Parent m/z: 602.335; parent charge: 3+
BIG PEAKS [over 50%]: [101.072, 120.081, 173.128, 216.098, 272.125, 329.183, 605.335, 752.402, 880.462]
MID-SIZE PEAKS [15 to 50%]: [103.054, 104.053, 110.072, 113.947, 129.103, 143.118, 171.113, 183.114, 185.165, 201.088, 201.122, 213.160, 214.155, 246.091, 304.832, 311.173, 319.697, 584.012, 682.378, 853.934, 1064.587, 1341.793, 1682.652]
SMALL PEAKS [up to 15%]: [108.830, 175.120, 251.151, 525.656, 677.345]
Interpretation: LSQLVAEAIQFGTSGRK
Reliability: 90%
Next best: none close
Monoisotopic mass: 1803.9843 Da
Intensity explained: 75%
Bonds covered: 7 of 16
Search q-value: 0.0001
Observed mass: 1803.983 Da
Fragment matches: y6 = 605.335, y7 = 752.402, y8 = 880.462, y10 = 1064.587, y13^2+ = 682.378, b2 = 201.122, b3 = 329.183, y1-H2O = 129.103, b2-H2O = 183.114, b3-H2O = 311.173, a2 = 173.128, internal VA-CO = 143.118, internal VA = 171.113, internal LV-CO = 185.165, internal AE = 201.088, internal LV = 213.160, internal SQ = 216.098, internal AEA = 272.125, imm(Q) = 101.072, imm(F) = 120.081

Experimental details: The sample was taken from Bacillus subtilis subsp. subtilis str. 168. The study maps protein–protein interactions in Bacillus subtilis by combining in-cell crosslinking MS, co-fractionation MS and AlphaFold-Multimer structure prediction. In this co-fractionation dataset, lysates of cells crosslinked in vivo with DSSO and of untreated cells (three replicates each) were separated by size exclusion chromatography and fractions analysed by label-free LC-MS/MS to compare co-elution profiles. Experimental condition: strain: 168. Digestion of the proteins employed trypsin. Instrument = Q Exactive.